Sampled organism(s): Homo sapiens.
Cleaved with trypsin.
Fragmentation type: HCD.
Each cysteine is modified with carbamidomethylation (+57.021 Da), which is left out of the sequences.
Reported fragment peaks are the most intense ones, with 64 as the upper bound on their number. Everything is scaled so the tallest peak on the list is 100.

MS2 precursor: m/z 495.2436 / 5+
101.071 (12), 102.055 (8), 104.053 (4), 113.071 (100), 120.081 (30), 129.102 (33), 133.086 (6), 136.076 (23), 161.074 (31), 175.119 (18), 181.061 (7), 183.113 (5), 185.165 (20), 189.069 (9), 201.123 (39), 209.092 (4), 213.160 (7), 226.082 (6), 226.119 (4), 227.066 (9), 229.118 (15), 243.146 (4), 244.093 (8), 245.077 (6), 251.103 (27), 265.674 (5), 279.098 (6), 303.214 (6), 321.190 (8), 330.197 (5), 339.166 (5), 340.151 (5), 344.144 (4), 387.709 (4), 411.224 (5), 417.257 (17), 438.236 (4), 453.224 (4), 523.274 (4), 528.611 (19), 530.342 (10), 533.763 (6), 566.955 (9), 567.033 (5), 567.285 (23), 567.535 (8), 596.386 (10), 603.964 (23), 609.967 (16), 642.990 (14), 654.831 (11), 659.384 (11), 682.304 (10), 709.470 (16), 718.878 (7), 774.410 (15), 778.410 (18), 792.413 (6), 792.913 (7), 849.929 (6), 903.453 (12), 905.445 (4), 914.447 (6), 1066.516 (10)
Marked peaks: {"175.119": "y1 +R", "303.214": "y2 +K", "417.257": "y3 +N", "530.342": "y4 +I", "265.674": "y4(2+)", "659.384": "y5 +E", "330.197": "y5(2+)", "774.410": "y6 +D", "387.709": "y6(2+)", "903.453": "y7 +E", "1066.516": "y8 +Y", "533.763": "y8(2+)", "654.831": "y10(2+) +NK", "718.878": "y11(2+) +K", "792.413": "y12(2+) +F", "528.611": "y12(3+)", "849.929": "y13(2+) +D", "566.955": "y13(3+)", "914.447": "y14(2+) +E", "609.967": "y14(3+)", "642.990": "y15(3+) +V", "189.069": "b2 +GM", "321.190": "y5-H2O(2+)", "905.445": "y14-H2O(2+)", "161.074": "a2", "185.165": "internal LV-CO", "201.123": "internal DL-CO", "213.160": "internal LV", "227.066": "internal ED-H2O", "229.118": "internal DL", "243.146": "internal KN", "244.093": "internal QD", "245.077": "internal ED", "344.144": "internal VED", "101.071": "immonium Q", "102.055": "immonium E", "104.053": "immonium M", "120.081": "immonium F", "136.076": "immonium Y", "567.285": "y13(3+) isotope", "792.913": "y12(2+) isotope"}
Candidates:
1. GMQDLVEDFKNKYEDEINKR via the M+1 peak [highly likely]
PTMs: none
Molecular formula: C106H167N29O37S
Calculated mass: 2470.1798 Da
Matched intensity: 61%
Bonds covered: 15 of 19
From protein: Keratin, type II cytoskeletal 6A (KRT6A, P02538)
Protein positions: 241-260
Organism: Homo sapiens